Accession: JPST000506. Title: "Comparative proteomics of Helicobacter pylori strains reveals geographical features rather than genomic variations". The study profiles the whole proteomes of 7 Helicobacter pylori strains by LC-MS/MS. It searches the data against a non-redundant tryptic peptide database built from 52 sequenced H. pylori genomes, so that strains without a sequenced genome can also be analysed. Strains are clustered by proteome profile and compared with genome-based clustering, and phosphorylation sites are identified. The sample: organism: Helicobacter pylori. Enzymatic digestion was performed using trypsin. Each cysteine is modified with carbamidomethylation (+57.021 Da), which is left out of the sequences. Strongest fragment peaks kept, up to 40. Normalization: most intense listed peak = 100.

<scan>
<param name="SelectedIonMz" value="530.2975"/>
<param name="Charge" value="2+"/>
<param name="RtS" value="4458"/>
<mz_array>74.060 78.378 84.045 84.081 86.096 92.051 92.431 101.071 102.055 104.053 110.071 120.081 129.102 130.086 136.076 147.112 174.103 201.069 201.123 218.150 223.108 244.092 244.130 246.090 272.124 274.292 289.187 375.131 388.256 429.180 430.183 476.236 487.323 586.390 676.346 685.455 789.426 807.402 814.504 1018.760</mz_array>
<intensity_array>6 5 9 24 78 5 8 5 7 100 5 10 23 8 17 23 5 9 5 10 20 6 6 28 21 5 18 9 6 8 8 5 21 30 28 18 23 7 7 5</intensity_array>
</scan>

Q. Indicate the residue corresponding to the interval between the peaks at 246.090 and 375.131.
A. Here the gap is 129.041, a match for glutamate (E) with its residue mass of 129.043.

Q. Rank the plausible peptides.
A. {"MNEVVVVAAK": "near certain"}

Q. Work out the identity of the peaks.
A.
Imm-E-H2O 84.045
Imm-K-NH3 84.081
Imm-E 102.055
Imm-M 104.053
y_1-H2O 129.102
y_1-NH3 130.086
y_1 147.112
y_2-NH3 201.123
y_2 218.150
internal-NE 244.092
b_2 246.090
y_3 289.187
b_3 375.131
y_4 388.256
y_5 487.323
y_6 586.390
y_7 685.455
y_8 814.504

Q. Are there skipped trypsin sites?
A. There are none.